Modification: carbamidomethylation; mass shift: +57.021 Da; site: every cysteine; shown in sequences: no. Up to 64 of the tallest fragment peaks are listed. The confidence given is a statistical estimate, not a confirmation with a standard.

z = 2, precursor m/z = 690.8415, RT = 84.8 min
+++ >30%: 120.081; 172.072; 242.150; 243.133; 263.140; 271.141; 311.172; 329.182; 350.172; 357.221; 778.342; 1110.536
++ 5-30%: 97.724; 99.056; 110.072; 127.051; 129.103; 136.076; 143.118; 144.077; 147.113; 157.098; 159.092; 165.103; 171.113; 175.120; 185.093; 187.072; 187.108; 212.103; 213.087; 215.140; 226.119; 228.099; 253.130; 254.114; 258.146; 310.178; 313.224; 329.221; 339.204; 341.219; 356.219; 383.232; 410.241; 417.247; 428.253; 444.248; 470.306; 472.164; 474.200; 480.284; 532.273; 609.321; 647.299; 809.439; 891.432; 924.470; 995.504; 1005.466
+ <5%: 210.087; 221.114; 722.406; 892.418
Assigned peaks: 147.113 is y1 | 310.178 is y2 | 480.284 is y4 | 609.321 is y5 | 722.406 is y6 | 809.439 is y7 | 924.470 is y8 | 995.504 is y9 | 1110.536 is y10 | 172.072 is b2 | 271.141 is b3 | 129.103 is y1-H2O | 253.130 is b3-H2O | 254.114 is b3-NH3 | 144.077 is a2 | 136.076 is imm. Y
Best candidate: NGVDADSIEGIYK
Estimated confidence: 99%
Mods: none; Chemical formula: C59H93N15O23; Theoretical neutral mass: 1379.6569 Da; Matched intensity: 31%; Bond coverage: 10 of 12; Protein: Large ribosomal subunit protein uL18 (NEMVEDRAFT_v1g179973, A7RMX8); Organism: Nematostella vectensis
Looks chimeric with: GSTENIMDDIER (2+, m/z 690.31): 175.120 is y1 | 417.247 is y3 | 532.273 is y4 | 647.299 is y5 | 778.342 is y6 | 891.432 is y7 | 1005.466 is y8

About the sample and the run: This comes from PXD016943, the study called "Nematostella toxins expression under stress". The sample was sourced from Nematostella vectensis. Experimental condition: material: whole polyps (3 females pooled); strain: North Carolina population; treatment: control (20 °C, normal conditions). Proteins were proteolysed with trypsin. MS instrument: Q Exactive | fragmentation: HCD.